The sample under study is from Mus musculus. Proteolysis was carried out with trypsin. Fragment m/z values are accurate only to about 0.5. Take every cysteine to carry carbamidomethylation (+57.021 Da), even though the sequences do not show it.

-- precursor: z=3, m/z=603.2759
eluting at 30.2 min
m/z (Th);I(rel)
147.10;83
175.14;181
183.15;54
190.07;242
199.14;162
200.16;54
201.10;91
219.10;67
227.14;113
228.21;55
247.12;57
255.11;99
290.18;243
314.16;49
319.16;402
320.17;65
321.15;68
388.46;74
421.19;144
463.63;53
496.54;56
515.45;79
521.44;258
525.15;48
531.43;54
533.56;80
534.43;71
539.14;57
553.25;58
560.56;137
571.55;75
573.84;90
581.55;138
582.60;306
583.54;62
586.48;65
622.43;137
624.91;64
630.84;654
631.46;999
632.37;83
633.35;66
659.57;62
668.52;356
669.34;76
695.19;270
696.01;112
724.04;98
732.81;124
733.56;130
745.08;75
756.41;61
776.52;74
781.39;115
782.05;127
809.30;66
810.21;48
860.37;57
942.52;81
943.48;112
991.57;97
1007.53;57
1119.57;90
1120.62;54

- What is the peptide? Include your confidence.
  MDPESEGASQALRDSSK - secure, 99%

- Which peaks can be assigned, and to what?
  y1 +K 147.10
y3 +SS 321.15
y7 776.52
y9 +SQ 991.57
y9²⁺ 496.54
y11 +GA 1119.57
y11²⁺ 560.56
y12²⁺ +E 624.91
y13²⁺ +S 668.52
y14²⁺ +E 732.81
y15²⁺ +P 781.39
y15³⁺ 521.44
b2 +MD 247.12
y14-H2O²⁺ 724.04
a2 219.10
y11 13C 1120.62

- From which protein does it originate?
  Pre-B-cell leukemia transcription factor-interacting protein 1 (Pbxip1, Q3TVI8), residues 30 to 46.

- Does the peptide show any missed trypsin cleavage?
  The sequence shows 1: after R13.

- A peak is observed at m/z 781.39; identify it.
  m/z 781.39: y15²⁺, the last 15 residues (PESEGASQALRDSSK), charge 2+.